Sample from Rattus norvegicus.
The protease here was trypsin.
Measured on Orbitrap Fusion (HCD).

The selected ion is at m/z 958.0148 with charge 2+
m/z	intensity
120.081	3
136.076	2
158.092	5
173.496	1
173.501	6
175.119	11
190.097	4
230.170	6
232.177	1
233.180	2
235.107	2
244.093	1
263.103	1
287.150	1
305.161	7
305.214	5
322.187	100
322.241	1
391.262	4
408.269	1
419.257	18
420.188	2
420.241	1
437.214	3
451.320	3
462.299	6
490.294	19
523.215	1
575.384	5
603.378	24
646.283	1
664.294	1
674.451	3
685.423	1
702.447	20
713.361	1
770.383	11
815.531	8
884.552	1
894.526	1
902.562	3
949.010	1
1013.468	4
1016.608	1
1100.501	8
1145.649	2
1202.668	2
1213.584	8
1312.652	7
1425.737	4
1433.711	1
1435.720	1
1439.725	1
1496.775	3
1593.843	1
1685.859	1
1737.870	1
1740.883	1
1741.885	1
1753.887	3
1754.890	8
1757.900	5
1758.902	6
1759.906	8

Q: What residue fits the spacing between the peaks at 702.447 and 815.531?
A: Gap of 113.084 observed, consistent with residue mass 113.084 for leucine or isoleucine (L/I).

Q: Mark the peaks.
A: 175.119 [y1 +R] | 322.187 [y2 +F] | 437.214 [y3 +D] | 713.361 [y5 +YI] | 770.383 [y6 +G] | 1013.468 [y9 +GGE] | 1100.501 [y10 +S] | 1213.584 [y11 +L] | 1312.652 [y12 +V] | 1425.737 [y13 +L] | 1496.775 [y14 +A] | 419.257 [b1 +[TMTpro]-N] | 490.294 [b2 +A] | 603.378 [b3 +L] | 702.447 [b4 +V] | 815.531 [b5 +L] | 902.562 [b6 +S] | 1016.608 [b8 +GG] | 1145.649 [b9 +E] | 1202.668 [b10 +G] | 1593.843 [b13 +YID] | 158.092 [y1-17] | 305.161 [y2-17] | 420.188 [y3-17] | 685.423 [b4-17] | 884.552 [b6-18] | 391.262 [a1] | 462.299 [a2] | 575.384 [a3] | 674.451 [a4] | 949.010 [precursor-18^2] | 235.107 [DF-28 internal] | 244.093 [GGE internal] | 263.103 [DF internal] | 120.081 [imm(F)] | 136.076 [imm(Y)] | 305.214 [cleaved tag]

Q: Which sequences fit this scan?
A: [TMTpro]-NALVLSGGEGYIDFR
Confidence: 99%
Other contenders: none in contention

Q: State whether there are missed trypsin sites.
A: Zero missed sites.

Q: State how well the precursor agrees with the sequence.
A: The calculated m/z is 958.0159, so the error is -1.1 ppm.